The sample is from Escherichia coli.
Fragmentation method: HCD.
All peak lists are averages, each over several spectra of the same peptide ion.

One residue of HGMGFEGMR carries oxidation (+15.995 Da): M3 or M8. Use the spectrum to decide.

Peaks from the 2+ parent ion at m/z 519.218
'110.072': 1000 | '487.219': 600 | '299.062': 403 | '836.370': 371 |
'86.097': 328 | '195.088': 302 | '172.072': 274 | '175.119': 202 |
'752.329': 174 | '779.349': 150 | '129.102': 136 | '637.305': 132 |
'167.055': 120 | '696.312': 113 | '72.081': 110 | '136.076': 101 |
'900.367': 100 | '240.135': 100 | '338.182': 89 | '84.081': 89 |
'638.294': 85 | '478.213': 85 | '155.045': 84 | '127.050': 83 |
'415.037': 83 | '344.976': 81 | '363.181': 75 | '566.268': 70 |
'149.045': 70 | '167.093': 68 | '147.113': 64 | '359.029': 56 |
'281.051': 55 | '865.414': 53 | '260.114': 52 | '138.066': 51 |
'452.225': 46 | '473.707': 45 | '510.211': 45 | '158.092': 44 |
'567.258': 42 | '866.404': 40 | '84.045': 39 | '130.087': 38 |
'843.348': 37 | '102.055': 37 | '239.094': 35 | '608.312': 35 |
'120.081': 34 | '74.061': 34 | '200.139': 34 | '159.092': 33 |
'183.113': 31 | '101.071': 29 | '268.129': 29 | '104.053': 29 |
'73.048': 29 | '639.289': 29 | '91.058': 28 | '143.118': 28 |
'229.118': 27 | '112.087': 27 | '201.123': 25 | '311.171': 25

Localized to M3: HGM[Oxidation]GFEGMR. For y3 at 363.181, y5 at 639.289 and y6 at 696.312, M3 gives a match and placement on M8 gives none.

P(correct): 99%
Peak identities: 175.12 y1 | 363.18 y3 | 639.29 y5 | 696.31 y6 | 843.35 y7 | 900.37 y8 | 195.09 b2 | 158.09 y1-NH3 | 779.35 y7-CH4SO | 836.37 y8-CH4SO | 167.09 a2 | 487.22 precursor-CH4SO++ | 510.21 precursor-H2O++ | 84.05 Imm-E-H2O | 102.06 Imm-E | 104.05 Imm-M | 110.07 Imm-H | 112.09 Imm-R-NH3 | 120.08 Imm-F